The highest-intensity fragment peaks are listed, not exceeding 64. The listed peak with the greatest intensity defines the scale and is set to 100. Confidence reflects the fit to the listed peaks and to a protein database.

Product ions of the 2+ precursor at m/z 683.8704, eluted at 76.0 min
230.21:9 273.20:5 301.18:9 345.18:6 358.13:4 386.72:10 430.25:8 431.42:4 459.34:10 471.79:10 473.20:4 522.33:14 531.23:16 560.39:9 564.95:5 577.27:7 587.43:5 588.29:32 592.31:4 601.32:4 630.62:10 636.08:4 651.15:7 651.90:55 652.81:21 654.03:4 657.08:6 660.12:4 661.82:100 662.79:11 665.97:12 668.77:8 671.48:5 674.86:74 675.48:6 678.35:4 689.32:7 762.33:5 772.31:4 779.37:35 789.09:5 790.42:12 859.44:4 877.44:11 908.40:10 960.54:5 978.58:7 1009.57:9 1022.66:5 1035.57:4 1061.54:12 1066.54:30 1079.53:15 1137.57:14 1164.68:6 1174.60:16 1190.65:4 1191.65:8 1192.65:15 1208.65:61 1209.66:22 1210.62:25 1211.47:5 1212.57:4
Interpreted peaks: 577.27 y5 | 678.35 y6 +T | 779.37 y7 +T | 908.40 y8 +E | 1009.57 y9 +T | 1066.54 y10 +G | 301.18 b1 +(tmt)-A | 358.13 b2 +G | 459.34 b3 +T | 588.29 b4 +E | 689.32 b5 +T | 790.42 b6 +T | 877.44 b7 +S | 978.58 b8 +T | 1079.53 b9 +T | 1192.65 b10 +L | 473.20 y4-NH3 | 671.48 b5-H2O | 772.31 b6-H2O | 859.44 b7-H2O | 960.54 b8-H2O | 1061.54 b9-H2O | 1174.60 b10-H2O | 273.20 a1 | 1164.68 a10 | 560.39 a4 or y5-NH3 | 674.86 precursor-H2O++
Likeliest peptide: (tmt)-AGTETTSTTLR
Confidence in the match: confident
Other candidates: none in contention
Mods: a TMT 6/10/11-plex tag on the N-terminus
Calculated mass: 1365.7303 Da
Explained intensity: 42%
Cleavages seen: 10 of 10
Measured neutral mass: 1365.726 Da
Specificity: one end was not made by the enzyme

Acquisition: organism=Rattus norvegicus. The sample: strain: Han Wistar (RjHan:WI); time: 12 weeks on diet; diet: CDAA and CSAA animals mixed in one TMT plex. Peptides were generated by digestion with trypsin. For these measurements the instrument was Orbitrap Fusion Lumos and fragmentation was done by CID. The fragment scans are low resolution (about ±0.5 m/z).